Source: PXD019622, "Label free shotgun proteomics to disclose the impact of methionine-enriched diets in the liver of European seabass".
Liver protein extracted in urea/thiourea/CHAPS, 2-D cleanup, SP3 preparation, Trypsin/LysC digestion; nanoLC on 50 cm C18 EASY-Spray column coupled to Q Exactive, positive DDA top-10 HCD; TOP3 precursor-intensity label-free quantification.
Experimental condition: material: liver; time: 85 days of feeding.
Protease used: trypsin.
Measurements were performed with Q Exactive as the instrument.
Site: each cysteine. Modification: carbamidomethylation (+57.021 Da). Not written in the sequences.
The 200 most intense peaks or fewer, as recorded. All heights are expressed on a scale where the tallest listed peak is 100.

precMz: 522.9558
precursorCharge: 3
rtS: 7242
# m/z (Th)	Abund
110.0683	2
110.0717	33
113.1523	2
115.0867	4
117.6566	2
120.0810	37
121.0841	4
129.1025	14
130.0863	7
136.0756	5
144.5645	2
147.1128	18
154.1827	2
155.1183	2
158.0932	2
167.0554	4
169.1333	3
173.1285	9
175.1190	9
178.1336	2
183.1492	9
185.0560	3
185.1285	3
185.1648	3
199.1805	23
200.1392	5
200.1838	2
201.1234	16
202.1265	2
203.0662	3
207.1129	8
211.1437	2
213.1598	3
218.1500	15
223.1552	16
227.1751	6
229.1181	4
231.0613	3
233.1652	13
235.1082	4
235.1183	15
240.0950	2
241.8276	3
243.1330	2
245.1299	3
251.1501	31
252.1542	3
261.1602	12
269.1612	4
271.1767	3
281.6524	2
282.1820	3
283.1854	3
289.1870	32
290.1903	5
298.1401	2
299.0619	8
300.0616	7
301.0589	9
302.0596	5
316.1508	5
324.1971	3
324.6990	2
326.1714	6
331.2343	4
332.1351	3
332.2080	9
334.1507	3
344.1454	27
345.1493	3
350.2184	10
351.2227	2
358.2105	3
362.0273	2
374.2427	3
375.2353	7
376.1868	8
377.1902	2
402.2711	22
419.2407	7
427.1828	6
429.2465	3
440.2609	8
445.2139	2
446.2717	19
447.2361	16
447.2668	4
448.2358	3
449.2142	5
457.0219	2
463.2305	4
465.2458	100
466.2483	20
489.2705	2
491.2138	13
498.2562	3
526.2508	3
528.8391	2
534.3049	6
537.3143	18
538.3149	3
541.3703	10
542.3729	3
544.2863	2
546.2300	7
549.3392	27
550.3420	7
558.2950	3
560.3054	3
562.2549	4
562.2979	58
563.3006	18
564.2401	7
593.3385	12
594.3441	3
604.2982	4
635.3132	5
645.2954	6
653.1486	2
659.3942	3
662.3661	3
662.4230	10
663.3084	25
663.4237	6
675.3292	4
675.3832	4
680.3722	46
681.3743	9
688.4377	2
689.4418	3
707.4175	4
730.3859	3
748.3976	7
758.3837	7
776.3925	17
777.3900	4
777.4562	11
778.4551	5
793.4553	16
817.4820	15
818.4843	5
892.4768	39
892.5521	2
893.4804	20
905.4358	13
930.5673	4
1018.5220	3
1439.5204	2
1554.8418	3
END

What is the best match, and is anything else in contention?
HLVDPIDDLFIAAK - 0.99

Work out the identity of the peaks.
110.0717 -> immonium H, 120.0810 -> immonium F, 121.0841 -> immonium F isotope, 129.1025 -> y1-H2O, 130.0863 -> y1-NH3, 147.1128 -> y1, 183.1492 -> internal PI-CO, 185.1285 -> internal IA, 185.1648 -> internal LV-CO, 200.1392 -> y2-H2O, 201.1234 -> y2-NH3, 202.1265 -> y2-NH3 isotope, 203.0662 -> internal DD-CO, 211.1437 -> internal PI, 213.1598 -> internal LV, 218.1500 -> y2, 223.1552 -> a2, 229.1181 -> internal ID, 231.0613 -> internal DD, 233.1652 -> internal LF-CO, 251.1501 -> b2, 252.1542 -> b2 isotope, 261.1602 -> internal LF, 271.1767 -> y3-H2O, 281.6524 -> b5 2+, 289.1870 -> y3, 290.1903 -> y3 isotope, 326.1714 -> internal DPI, 332.2080 -> b3-H2O, 344.1454 -> internal IDD, 345.1493 -> internal IDD isotope, 350.2184 -> b3, 351.2227 -> b3 isotope, 374.2427 -> internal LFI, 376.1868 -> internal DLF, 377.1902 -> internal DLF isotope, 402.2711 -> y4, 447.2361 -> b4-H2O, 448.2358 -> b4-H2O isotope, 465.2458 -> b4, 466.2483 -> b4 isotope, 489.2705 -> internal DLFI, 491.2138 -> internal DDLF, 534.3049 -> a5, 544.2863 -> b5-H2O, 549.3392 -> y5, 550.3420 -> y5 isotope, 562.2979 -> b5, 563.3006 -> b5 isotope, 662.4230 -> y6, 663.4237 -> y6 isotope, 675.3832 -> b6, 777.4562 -> y7, 778.4551 -> y7 isotope, 892.4768 -> y8, 893.4804 -> y8 isotope, 905.4358 -> b8, 1018.5220 -> b9
Probable co-eluting peptide: LLEFPLALK/2 at m/z 522.33, with 227.1751 -> b2, 331.2343 -> y3, 541.3703 -> y5, 688.4377 -> y6, 817.4820 -> y7, 930.5673 -> y8